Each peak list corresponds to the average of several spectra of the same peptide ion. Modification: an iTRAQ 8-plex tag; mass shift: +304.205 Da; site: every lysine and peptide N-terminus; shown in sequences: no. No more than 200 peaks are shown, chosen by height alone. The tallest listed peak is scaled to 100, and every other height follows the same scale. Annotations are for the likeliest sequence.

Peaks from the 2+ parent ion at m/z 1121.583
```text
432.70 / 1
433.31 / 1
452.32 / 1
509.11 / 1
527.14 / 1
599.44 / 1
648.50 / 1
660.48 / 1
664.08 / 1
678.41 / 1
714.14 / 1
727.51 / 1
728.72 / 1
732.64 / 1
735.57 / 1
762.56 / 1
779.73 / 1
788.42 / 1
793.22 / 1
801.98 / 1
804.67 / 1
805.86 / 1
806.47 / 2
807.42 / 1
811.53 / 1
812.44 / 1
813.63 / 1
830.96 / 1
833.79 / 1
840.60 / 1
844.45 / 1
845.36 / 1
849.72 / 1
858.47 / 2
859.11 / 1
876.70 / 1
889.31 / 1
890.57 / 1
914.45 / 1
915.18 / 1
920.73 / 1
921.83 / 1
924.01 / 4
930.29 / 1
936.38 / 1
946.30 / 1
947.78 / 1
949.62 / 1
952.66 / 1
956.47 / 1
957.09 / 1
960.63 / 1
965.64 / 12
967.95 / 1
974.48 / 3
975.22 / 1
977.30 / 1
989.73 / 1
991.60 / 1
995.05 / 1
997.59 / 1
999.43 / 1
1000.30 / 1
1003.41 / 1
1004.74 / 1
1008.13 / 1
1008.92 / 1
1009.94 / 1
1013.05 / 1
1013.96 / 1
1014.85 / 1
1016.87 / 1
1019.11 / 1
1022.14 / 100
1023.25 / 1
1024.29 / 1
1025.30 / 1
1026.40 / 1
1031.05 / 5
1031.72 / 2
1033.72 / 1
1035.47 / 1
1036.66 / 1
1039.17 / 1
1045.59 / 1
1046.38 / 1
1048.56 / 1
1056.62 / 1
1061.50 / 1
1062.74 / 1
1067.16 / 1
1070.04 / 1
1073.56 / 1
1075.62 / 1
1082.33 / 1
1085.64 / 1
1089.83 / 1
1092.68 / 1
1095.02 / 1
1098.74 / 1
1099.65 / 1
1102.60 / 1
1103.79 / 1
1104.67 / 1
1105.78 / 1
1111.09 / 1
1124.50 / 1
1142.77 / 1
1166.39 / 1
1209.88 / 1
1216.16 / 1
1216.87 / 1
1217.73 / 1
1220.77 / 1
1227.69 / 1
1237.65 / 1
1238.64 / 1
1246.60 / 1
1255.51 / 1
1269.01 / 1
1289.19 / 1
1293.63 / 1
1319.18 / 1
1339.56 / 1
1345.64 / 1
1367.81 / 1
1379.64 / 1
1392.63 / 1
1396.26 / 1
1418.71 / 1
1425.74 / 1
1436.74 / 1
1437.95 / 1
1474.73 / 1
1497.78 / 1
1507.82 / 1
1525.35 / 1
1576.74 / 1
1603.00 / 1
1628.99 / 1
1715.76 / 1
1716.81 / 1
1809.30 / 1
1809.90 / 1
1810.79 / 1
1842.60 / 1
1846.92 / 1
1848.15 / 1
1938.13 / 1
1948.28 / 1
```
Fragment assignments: [(806.47, "b5"), (807.42, "b5 13C"), (858.47, "b13^2+"), (924.01, "b14^2+"), (965.64, "b15-18^2+"), (974.48, "b15^2+"), (1031.05, "b16^2+")]
Candidates:
1. QSQSAPLTVEEQIMTIY: 60%
2. none of these: 40%

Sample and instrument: Species of origin: Arabidopsis thaliana. The data were collected using CID fragmentation. MS2 resolution: low (0.5 m/z tolerance).